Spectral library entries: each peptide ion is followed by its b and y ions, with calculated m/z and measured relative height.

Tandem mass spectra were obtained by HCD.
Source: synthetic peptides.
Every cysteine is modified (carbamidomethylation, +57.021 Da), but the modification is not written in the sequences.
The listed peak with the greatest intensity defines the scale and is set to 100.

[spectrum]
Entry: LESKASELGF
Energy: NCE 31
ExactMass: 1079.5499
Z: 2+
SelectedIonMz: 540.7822
	166.086  88 [y1]
	223.108  100 [y2]
	243.134  45 [b2]
	330.166  4 [b3]
	336.192  10 [y3]
	373.190  6 [b7++]
	529.298  17 [b5]
	616.330  27 [b6]
	745.373  33 [b7]
	751.398  5 [y7]
	838.430  67 [y8]
	858.457  25 [b8]
	915.478  20 [b9]
	967.473  20 [y9]

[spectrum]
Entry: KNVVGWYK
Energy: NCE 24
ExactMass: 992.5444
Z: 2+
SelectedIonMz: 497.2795
	147.113  20 [y1]
	243.145  6 [b2]
	310.176  13 [y2]
	342.214  8 [b3]
	441.282  10 [b4]
	496.255  2 [y3]
	553.277  26 [y4]
	652.345  29 [y5]
	684.383  13 [b6]
	751.414  34 [y6]
	847.446  19 [b7]
	865.457  100 [y7]

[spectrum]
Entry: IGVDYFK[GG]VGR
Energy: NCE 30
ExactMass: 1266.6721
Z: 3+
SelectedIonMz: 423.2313
	171.113  18 [b2]
	175.119  16 [y1]
	232.140  59 [y2]
	270.181  3 [b3]
	287.177  4 [y4++]
	331.209  100 [y3]
	360.711  19 [y5++]
	385.208  14 [b4]
	442.243  11 [y6++]
	499.756  7 [y7++]
	548.271  5 [b5]
	549.291  8 [y8++]
	573.347  85 [y4]
	577.801  7 [y9++]
	695.340  2 [b6]
	720.415  72 [y5]
	883.478  31 [y6]
	998.505  55 [y7]

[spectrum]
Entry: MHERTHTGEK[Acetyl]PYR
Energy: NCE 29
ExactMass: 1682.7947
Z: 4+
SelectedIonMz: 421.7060
	175.119  21 [y1]
	218.121  17 [y3++]
	269.107  13 [b2]
	303.174  1 [y4++]
	338.182  18 [y2]
	396.682  7 [b6++]
	398.149  1 [b3]
	435.235  100 [y3]
	447.206  7 [b7++]
	475.717  10 [b8++]
	518.259  8 [y12+++]
	540.238  32 [b9++]
	554.250  3 [b4]
	605.341  3 [y4]
	625.291  5 [b10++]
	655.298  1 [b5]
	734.383  1 [y5]
	792.357  8 [b6]

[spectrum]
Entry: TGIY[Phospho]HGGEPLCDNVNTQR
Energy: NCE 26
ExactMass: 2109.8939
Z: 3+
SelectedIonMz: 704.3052
	159.076  4 [b2]
	175.119  7 [y1]
	303.178  5 [y2]
	404.225  12 [y3]
	423.707  1 [y7++]
	448.171  16 [b8++]
	496.697  73 [b9++]
	503.722  26 [y8++]
	518.268  62 [y4]
	553.239  28 [b10++]
	560.264  1 [y9++]
	608.791  89 [y10++]
	617.337  24 [y5]
	633.255  22 [b11++]
	652.249  5 [b5]
	690.768  19 [b12++]
	709.271  3 [b6]
	731.379  28 [y6]
	747.790  24 [b13++]
	766.292  4 [b7]
	797.324  25 [b14++]
	798.863  1 [y14++]
	846.406  57 [y7]
	854.345  3 [b15++]
	895.335  100 [b8]
	920.378  8 [y15++]
	976.920  4 [y16++]
	992.387  3 [b9]
	1005.430  6 [y17++]
	1006.437  73 [y8]
	1105.471  40 [b10]
	1119.521  7 [y9]
	1216.574  6 [y10]
	1265.502  3 [b11]
	1380.529  1 [b12]

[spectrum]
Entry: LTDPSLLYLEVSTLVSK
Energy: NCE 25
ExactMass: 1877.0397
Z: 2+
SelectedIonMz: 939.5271
	147.113  3 [y1]
	215.139  9 [b2]
	234.145  24 [y2]
	330.166  14 [b3]
	333.213  12 [y3]
	427.219  3 [b4]
	446.297  6 [y4]
	514.251  8 [b5]
	547.345  10 [y5]
	627.335  40 [b6]
	634.377  23 [y6]
	733.445  20 [y7]
	740.419  47 [b7]
	774.948  92 [y14++]
	832.461  19 [y15++]
	862.488  38 [y8]
	882.985  2 [y16++]
	903.482  22 [b8]
	975.572  52 [y9]
	1016.566  9 [b9]
	1138.635  100 [y10]
	1145.609  5 [b10]
	1244.677  5 [b11]
	1251.719  59 [y11]
	1331.709  2 [b12]
	1364.804  10 [y12]
	1432.757  1 [b13]
	1451.836  8 [y13]
	1545.841  3 [b14]
	1548.888  22 [y14]
	1644.909  2 [b15]
	1663.915  11 [y15]

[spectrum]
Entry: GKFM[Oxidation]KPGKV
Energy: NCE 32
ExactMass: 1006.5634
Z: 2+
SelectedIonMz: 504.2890
	186.124  100 [b2]
	246.181  9 [y2]
	303.203  8 [y3]
	333.192  26 [b3]
	400.255  71 [y4]
	411.731  15 [y7++]
	445.749  56 [b8++]
	475.778  18 [y8++]
	480.228  7 [b4]
	528.350  34 [y5]
	608.323  8 [b5]
	675.386  29 [y6]
	705.375  25 [b6]
	822.454  91 [y7]

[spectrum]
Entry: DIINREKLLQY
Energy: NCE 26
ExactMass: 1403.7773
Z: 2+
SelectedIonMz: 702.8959
	182.081  33 [y1]
	229.118  33 [b2]
	310.140  65 [y2]
	342.202  8 [b3]
	423.224  14 [y3]
	491.788  10 [b8++]
	548.330  18 [b9++]
	588.840  27 [y9++]
	612.346  88 [b5]
	645.382  41 [y10++]
	741.389  14 [b6]
	793.445  8 [y6]
	869.484  47 [b7]
	949.547  10 [y7]
	982.568  57 [b8]
	1063.589  20 [y8]
	1095.652  100 [b9]

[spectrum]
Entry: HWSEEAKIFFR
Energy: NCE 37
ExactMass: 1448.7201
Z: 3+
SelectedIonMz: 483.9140
	175.119  39 [y1]
	322.187  20 [y2]
	324.146  62 [b2]
	355.721  5 [y5++]
	391.240  3 [y6++]
	411.178  8 [b3]
	469.256  95 [y3]
	520.282  1 [y8++]
	540.220  18 [b4]
	563.798  5 [y9++]
	582.340  100 [y4]
	656.838  1 [y10++]
	669.263  17 [b5]
	710.435  21 [y5]
	740.300  9 [b6]
	781.472  13 [y6]
	868.395  2 [b7]
	910.515  9 [y7]
	1039.557  5 [y8]
	1126.589  7 [y9]